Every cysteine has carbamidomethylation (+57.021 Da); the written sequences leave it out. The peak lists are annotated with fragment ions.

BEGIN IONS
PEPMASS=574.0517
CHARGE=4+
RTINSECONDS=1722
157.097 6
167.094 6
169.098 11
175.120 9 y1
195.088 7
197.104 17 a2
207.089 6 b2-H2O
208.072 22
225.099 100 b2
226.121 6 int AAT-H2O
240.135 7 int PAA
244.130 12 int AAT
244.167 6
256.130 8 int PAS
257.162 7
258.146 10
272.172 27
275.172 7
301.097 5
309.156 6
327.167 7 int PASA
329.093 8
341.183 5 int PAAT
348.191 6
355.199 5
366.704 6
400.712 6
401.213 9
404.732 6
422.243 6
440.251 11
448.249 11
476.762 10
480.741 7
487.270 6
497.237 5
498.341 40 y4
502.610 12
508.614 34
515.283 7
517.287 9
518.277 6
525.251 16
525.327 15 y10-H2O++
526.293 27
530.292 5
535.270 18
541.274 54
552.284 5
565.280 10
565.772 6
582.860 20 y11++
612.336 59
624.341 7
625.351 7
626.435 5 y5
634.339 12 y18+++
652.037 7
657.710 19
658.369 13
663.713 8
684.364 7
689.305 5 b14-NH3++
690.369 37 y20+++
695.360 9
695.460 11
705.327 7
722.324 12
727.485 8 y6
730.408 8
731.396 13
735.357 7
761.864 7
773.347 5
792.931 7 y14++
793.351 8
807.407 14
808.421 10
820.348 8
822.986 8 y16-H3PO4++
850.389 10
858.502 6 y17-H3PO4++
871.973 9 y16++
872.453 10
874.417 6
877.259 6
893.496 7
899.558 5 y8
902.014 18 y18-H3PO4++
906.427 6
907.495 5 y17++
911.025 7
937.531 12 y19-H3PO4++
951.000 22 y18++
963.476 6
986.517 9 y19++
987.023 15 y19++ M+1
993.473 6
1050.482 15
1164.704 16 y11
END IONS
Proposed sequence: SHPASASAPRS[+79.9663]PPAATTKPLLR - fair; or SHPASAS[+79.9663]APRSPPAATTKPLLR - speculative; or SHPASASAPRSPPAAT[+79.9663]TKPLLR - speculative
The peaks do not settle the modification site.
Source protein: Membrane progesterone receptor epsilon (Paqr9, Q6TCG2)
Position in protein: 23-44
Organism: Mus musculus

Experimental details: This one is from Mus musculus. Conditions of this sample: strain: C57; material: sensorimotor cortex homogenate; treatment: monomeric alpha-synuclein (control); time: 3 months post-injection; extract: phosphopeptide enrichment (PolyMAC). Digestion protease: trypsin. Instrument: Orbitrap Fusion Lumos; fragmentation: HCD.